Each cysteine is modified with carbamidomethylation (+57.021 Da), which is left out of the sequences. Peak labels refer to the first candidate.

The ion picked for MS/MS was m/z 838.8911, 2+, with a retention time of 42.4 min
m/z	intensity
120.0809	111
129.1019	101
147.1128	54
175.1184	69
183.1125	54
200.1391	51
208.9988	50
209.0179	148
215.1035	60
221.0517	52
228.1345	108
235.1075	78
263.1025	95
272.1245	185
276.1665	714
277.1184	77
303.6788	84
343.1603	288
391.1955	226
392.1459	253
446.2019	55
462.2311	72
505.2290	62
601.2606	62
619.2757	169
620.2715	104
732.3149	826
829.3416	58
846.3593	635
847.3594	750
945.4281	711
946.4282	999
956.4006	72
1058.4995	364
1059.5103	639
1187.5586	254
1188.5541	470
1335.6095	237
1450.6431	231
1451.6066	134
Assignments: 175.1184: y1 +R | 276.1665: y2 +T | 391.1955: y3 +D | 732.3149: y6 +PED | 846.3593: y7 +N | 945.4281: y8 +V | 1058.4995: y9 +I | 1187.5586: y10 +E | 228.1345: b3 +AGV | 343.1603: b4 +D | 619.2757: b6 +FE | 829.3416: y7-NH3 | 601.2606: b6-H2O | 200.1391: a3 | 215.1035: internal VD | 235.1075: internal DF-CO | 263.1025: internal DF | 272.1245: internal GVD | 277.1184: internal FE | 392.1459: internal DFE | 505.2290: internal DFEI | 120.0809: immonium F
Suggested sequence: AGVDFEIVNPEDDTR
Estimated probability: 99%
Runners-up: none in contention
PTMs: none; Theoretical neutral mass: 1675.7689 Da; Explained intensity: 56%; Backbone bonds with an ion: 10 of 14; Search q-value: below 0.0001

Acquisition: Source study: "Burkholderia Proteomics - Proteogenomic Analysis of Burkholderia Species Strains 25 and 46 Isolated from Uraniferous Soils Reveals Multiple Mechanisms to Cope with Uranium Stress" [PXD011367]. The analysed material came from Burkholderia sp. H5.7(2011). Proteins were proteolysed with trypsin. Note that the instrument was Q Exactive.